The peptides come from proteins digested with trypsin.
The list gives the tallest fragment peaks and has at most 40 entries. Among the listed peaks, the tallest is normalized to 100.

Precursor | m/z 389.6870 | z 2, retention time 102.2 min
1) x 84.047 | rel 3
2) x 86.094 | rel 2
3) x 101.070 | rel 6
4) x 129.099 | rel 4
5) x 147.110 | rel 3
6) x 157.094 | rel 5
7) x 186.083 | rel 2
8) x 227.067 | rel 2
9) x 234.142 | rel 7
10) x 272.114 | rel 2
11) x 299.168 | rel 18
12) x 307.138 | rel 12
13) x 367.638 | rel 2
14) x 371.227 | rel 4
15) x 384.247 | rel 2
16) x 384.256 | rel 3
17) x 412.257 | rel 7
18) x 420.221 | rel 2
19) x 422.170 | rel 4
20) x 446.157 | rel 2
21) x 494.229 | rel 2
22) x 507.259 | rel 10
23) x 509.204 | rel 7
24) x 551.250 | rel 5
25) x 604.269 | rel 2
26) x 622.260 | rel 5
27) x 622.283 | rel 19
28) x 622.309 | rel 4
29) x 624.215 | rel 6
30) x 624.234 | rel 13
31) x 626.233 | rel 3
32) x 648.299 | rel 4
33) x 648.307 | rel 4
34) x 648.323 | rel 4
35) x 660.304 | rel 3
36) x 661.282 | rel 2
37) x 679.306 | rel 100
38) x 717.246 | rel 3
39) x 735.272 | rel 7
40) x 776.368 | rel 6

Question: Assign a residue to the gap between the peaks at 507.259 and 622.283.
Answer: Measured gap 115.024 versus residue mass 115.027: a match to aspartate (D).

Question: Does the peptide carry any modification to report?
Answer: No, nothing to report.

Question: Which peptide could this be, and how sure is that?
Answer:
1. VGDSWSK (0.99)

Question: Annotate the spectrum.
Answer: y6+ = 679.306, y5+ = 622.283, y4+ = 507.259, y2+ = 234.142, b2+ = 157.094, y6-H2O+ = 661.282, y3+ = 420.221, y5-H2O+ = 604.269

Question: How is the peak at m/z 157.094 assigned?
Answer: The ion b2+ gives the peak at m/z 157.094; it corresponds to the first 2 residues (VG), charge 1+.

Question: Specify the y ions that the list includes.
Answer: y2, y3, y4, y5 and y6.

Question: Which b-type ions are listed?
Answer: b2.

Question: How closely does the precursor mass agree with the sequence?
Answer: Theoretical m/z = 389.6901, thus error = -8.0 ppm.